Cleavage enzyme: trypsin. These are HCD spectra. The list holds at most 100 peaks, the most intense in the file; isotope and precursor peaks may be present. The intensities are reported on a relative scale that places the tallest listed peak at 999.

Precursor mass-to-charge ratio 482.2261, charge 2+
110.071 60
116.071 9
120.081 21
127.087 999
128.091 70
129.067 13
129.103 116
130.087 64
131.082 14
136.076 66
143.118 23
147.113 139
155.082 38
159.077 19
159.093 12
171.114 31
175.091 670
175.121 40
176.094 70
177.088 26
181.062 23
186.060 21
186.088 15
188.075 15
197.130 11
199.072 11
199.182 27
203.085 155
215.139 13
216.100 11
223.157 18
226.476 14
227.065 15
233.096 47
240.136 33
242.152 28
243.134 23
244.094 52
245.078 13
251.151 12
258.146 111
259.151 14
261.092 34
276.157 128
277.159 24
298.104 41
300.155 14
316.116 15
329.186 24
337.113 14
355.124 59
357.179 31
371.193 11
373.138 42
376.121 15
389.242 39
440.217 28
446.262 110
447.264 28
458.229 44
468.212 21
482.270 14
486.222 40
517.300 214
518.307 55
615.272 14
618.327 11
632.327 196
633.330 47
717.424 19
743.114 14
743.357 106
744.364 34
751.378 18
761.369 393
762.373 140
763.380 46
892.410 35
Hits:
  AMEDAGLEK (very strong, 99%)
Chemical formula: C39H66N10O16S | Matched intensity: 64% | Backbone bonds with an ion: 8 of 8 | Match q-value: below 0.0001 | Neutral mass: 962.438 Da | Order not fixed by the main ion series: none
Interpreted peaks:
internal AG: 129.067
y1-H2O: 129.103
y1-NH3: 130.087
internal GL-CO: 143.118
y1: 147.113
internal GL: 171.114
a2: 175.091
a2 13C: 176.094
b2: 203.085
internal LE-CO: 215.139
internal ED-H2O: 227.065
internal ME-CO: 233.096
internal AGL: 242.152
internal LE: 243.134
internal DAG: 244.094
internal ED: 245.078
y2-H2O: 258.146
y2-H2O 13C: 259.151
internal ME: 261.092
y2: 276.157
y2 13C: 277.159
internal EDA-H2O: 298.104
internal GLE: 300.155
internal EDA: 316.116
internal DAGL: 357.179
internal AGLE: 371.193
internal EDAG: 373.138
internal MED: 376.121
y3: 389.242
y4: 446.262
y4 13C: 447.264
y5: 517.300
y5 13C: 518.307
y6: 632.327
y6 13C: 633.330
y7-H2O: 743.357
y7-H2O 13C: 744.364
y7: 761.369
y7 13C: 762.373
y7 13C2: 763.380
y8: 892.410